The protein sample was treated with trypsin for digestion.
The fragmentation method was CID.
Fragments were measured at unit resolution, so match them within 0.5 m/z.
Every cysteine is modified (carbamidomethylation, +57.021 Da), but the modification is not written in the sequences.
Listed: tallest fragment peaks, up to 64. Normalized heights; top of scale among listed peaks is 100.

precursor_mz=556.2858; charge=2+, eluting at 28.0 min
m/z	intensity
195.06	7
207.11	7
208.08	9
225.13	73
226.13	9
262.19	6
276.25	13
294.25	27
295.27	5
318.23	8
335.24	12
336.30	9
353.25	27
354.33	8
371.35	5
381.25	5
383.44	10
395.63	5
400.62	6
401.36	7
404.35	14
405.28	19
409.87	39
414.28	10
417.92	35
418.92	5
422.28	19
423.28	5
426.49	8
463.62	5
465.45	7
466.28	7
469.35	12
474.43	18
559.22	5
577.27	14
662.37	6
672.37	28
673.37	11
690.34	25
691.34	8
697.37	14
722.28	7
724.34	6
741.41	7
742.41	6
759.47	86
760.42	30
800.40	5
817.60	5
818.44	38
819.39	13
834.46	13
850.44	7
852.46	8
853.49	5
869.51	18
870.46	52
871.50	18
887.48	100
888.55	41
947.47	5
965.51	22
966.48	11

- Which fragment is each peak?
  207.11 (b2-H2O), 225.13 (b2), 276.25 (y2-H2O), 294.25 (y2), 335.24 (b3-H2O), 353.25 (b3), 354.33 (b3 M+1), 404.35 (y3-H2O), 405.28 (y3-NH3), 409.87 (b7++), 422.28 (y3), 559.22 (b5-H2O), 577.27 (b5), 662.37 (a6), 672.37 (y5 or b6-H2O), 690.34 (b6), 691.34 (b6 M+1), 741.41 (y6-H2O), 759.47 (y6), 760.42 (y6 M+1), 800.40 (b7-H2O), 818.44 (b7), 819.39 (b7 M+1), 869.51 (y7-H2O), 870.46 (y7-NH3), 871.50 (y7-NH3 M+1), 887.48 (y7), 888.55 (y7 M+1), 947.47 (b8-H2O), 965.51 (b8), 966.48 (b8 M+1)

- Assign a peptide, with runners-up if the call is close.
  SHQSHLQFK (confidence 99%)

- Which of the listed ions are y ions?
  y2, y3, y6 and y7.